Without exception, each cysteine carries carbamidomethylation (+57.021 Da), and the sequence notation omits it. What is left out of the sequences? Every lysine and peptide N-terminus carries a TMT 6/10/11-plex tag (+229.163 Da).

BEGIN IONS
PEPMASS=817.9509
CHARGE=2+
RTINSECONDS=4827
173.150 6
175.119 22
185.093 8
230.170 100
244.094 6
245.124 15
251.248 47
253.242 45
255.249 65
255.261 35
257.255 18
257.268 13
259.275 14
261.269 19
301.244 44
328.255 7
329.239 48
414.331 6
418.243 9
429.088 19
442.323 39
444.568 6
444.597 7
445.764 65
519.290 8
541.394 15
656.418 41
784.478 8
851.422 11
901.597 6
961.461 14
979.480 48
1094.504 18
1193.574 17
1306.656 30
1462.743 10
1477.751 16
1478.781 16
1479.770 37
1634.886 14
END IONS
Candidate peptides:
  VLVDQSSGTTGVSR | 99%
Elemental formula: C65[13C]4H120N19[15N]O25
Precursor error: +2.1 ppm
Matched intensity: 53%
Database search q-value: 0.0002
Residues the ladder does not order: S6-T9, G11-S13
Marked peaks: 230.170: intact tag | 979.480: y10 | 329.239: b1 | 301.244: a1 | 656.418: b4 | 442.323: b2 | 1306.656: y13 | 175.119: y1 | 1094.504: y11 | 1193.574: y12 | 541.394: b3 | 245.124: y2-NH3 | 1634.886: precursor | 961.461: y10-H2O | 851.422: y9 | 418.243: y4 | 784.478: b5 | 519.290: y5 | 244.094: int. DQ | 414.331: a2

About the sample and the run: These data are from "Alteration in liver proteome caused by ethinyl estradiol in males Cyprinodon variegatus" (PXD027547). Derived from Cyprinodon variegatus. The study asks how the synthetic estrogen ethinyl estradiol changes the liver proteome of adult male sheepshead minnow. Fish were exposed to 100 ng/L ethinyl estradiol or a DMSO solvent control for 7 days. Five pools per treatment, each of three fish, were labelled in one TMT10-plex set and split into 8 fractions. Recorded for this sample: run type: fraction series; material: liver; sex: male; TMT mix: 5 ethinyl estradiol 100 ng/L pools and 5 solvent control (DMSO) pools; time: 7 days exposure. Proteins were cut into peptides with trypsin. The peptides were measured on LTQ Orbitrap Elite.